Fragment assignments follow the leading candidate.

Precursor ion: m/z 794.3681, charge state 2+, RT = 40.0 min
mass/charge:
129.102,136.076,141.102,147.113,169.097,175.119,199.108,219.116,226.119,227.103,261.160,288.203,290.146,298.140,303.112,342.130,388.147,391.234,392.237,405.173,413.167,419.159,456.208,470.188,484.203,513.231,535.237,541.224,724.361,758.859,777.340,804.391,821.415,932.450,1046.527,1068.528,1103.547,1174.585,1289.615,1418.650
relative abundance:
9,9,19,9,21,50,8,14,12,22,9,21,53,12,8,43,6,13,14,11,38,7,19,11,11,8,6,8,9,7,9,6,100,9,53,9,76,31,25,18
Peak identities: 175.119: y1 +R, 288.203: y2 +I, 724.361: y6, 821.415: y7 +P, 1046.527: y9 +PQ, 1103.547: y10 +G, 1174.585: y11 +A, 1289.615: y12 +D, 1418.650: y13 +E, 169.097: b2 +AP, 298.140: b3 +E, 413.167: b4 +D, 484.203: b5 +A, 541.224: b6 +G, 804.391: y7-NH3, 932.450: y8-NH3, 141.102: a2, 456.208: a5, 513.231: a6, 199.108: internal PE-CO, 226.119: internal PQ, 227.103: internal PE, 342.130: internal PED, 405.173: internal PGSY, 470.188: internal PEDAG, 136.076: imm(Y)
Sequence: APEDAGPQPGSYEIR selected as M+1 (prob. 90%)
Elemental formula: C68H103N19O25
Calculated monoisotopic mass: 1585.7372 Da
Matched intensity: 79%
Backbone bonds with an ion: 9 of 14
Protein match: Heme-binding protein 2 (HEBP2, Q9Y5Z4)
Location: 27-41
Organism: Homo sapiens
Stretches of unproven order: A1-P2, P7-Q8, G10-E13

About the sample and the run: The specimen is from Homo sapiens. Recorded for this sample: clinical group: histologically normal; time: adult; material: natural killer cells; extract: SDS-PAGE gel protein fractionation; method: gel fractionation, LTQ Orbitrap Elite; fraction: 23. The protein sample was treated with trypsin for digestion. The spectra were recorded with HCD fragmentation.